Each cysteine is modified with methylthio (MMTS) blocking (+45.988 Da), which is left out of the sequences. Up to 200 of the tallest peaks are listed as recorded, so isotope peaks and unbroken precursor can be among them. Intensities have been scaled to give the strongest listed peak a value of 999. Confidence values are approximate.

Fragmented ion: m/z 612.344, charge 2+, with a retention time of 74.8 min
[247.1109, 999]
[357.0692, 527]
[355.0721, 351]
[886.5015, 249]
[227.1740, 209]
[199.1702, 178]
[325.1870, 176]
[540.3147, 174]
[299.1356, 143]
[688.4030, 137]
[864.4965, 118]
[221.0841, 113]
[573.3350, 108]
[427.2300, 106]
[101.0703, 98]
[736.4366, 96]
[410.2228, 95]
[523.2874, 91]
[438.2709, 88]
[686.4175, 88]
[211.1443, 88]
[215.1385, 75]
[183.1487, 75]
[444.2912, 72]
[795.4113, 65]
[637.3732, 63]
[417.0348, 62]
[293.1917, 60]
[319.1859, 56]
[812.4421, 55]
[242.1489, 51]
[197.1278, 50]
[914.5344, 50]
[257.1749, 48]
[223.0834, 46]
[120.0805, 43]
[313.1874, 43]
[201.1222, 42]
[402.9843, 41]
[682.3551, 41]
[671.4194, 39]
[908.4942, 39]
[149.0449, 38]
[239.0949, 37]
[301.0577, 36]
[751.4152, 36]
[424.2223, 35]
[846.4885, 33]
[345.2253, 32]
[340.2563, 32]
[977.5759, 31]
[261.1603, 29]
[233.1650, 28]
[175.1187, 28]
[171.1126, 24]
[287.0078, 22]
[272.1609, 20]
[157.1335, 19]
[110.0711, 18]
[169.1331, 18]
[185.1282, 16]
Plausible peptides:
1) QAVQIPVQIPM 0.98
Modifications: none
Monoisotopic mass: 1222.6744 Da
Share of listed intensity explained: 36%
Cleavages seen: 6 of 10
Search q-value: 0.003
Observed mass: 1222.673 Da
Order taken from the database: Q1-Q4, P10-M11
Identified fragments: a1 (101.0703) | y2 (247.1109) | internal PVQ (325.1870) | b4 (427.2300) | internal VQIP (438.2709) | b5-NH3 (523.2874) | b5 (540.3147) | b6 (637.3732) | b7 (736.4366) | b8-H2O (846.4885) | b8 (864.4965) | y8-NH3 (908.4942) | b9 (977.5759)

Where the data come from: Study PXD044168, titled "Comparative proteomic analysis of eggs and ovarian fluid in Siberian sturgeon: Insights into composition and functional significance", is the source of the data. Organism(s): Acipenser baerii. Proteins were digested with trypsin. Acquisition was done on Orbitrap Exploris 480.